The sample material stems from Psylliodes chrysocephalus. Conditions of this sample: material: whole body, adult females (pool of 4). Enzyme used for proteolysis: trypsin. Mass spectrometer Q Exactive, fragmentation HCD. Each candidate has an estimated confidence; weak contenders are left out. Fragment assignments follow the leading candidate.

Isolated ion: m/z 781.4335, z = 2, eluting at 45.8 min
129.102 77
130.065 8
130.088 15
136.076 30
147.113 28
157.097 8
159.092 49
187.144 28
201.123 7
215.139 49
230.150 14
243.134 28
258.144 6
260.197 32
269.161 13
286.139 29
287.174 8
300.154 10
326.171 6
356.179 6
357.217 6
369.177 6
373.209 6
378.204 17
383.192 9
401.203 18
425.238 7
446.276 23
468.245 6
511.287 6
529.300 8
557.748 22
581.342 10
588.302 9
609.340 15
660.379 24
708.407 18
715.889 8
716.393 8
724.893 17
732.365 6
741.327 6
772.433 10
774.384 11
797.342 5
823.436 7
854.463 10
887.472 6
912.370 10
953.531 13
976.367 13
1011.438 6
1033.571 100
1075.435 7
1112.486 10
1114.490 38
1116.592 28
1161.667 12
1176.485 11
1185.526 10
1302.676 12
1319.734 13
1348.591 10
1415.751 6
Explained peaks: {"y1 +K": 147.113, "y2 +L": 260.197, "y3 +W": 446.276, "y4 +Y": 609.340, "y5 +V": 708.407, "y6 +D": 823.436, "y8 +PI": 1033.571, "y9 +K": 1161.667, "y9 2+": 581.342, "y11 +GT": 1319.734, "y12 2+ +E": 724.893, "b2 +IE": 243.134, "b3 +G": 300.154, "b4 +T": 401.203, "b5 +K": 529.300, "b8 +PID": 854.463, "b9 +V": 953.531, "b10 +Y": 1116.592, "b11 +W": 1302.676, "b12 +L": 1415.751, "y1-H2O": 129.102, "y1-NH3": 130.088, "y12-H2O 2+": 715.889, "b4-H2O": 383.192, "b5-H2O": 511.287, "a2": 215.139, "a4": 373.209, "precursor-H2O 2+": 772.433, "int TK": 230.150, "int PID": 326.171, "int PIDV": 425.238, "int PIDVY": 588.302, "int PIDVYW": 774.384, "imm(Y)": 136.076, "imm(W)": 159.092, "y12-H2O 2+ isotope": 716.393}
Call: IEGTKPIDVYWLK
Confidence: very high
Close rivals: -
Modifications: none | Formula: C75H116N16O20 | Cleavages seen: 11 of 12 | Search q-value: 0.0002 | Protein match: Titin (PSYICH_LOCUS13344, A0A9P0D1M7) | Taxon: Psylliodes chrysocephalus | Precursor neutral mass: 1560.852 Da | Order not fixed by the main ion series: P6-I7
Probably co-isolated: VGEVTVDMMYGGM[+15.9949]R [z=2] - b2 157.097, b3 286.139, y8 976.367, y9 1075.435, y10 1176.485